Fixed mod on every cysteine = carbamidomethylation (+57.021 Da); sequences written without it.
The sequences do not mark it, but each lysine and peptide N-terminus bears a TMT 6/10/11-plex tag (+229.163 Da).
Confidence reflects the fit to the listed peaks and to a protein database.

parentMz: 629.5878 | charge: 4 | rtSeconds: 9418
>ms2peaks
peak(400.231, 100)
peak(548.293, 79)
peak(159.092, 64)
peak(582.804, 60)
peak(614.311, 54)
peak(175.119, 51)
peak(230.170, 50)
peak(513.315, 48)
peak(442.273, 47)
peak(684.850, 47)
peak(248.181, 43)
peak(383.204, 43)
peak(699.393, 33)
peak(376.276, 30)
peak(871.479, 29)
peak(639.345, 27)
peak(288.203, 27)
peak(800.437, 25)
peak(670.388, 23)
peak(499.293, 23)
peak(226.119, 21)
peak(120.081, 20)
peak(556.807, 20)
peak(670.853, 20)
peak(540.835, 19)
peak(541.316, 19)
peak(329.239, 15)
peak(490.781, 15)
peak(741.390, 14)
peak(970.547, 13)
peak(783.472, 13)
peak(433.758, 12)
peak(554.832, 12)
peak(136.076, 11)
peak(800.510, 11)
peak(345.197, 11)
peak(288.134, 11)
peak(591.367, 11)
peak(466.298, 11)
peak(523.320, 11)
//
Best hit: VHGFLM[+15.9949]NDCLLVATWLPQR 90%
PTMs: oxidation on M6
Formula: C111[13C]4H180N29[15N]O29S2
Theoretical neutral mass: 2514.3078 Da
Precursor mass error: +5.7 ppm
Backbone bonds with an ion: 12 of 18
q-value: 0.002
Order not fixed by the main ion series: M6-L11, P17-Q18
Fragment annotation: [(175.119, "y1"), (400.231, "y3"), (513.315, "y4"), (699.393, "y5"), (800.437, "y6"), (871.479, "y7"), (970.547, "y8"), (329.239, "b1"), (466.298, "b2"), (523.320, "b3"), (670.388, "b4"), (783.472, "b5"), (383.204, "y3-NH3"), (226.119, "internal-PQ"), (288.134, "internal-TW"), (120.081, "Imm-F"), (159.092, "Imm-W"), (230.170, "cleaved tag")]

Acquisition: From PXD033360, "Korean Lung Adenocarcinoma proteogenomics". The sample derives from Homo sapiens. Proteolysis: trypsin. The instrument was Q Exactive, and the fragmentation method was HCD.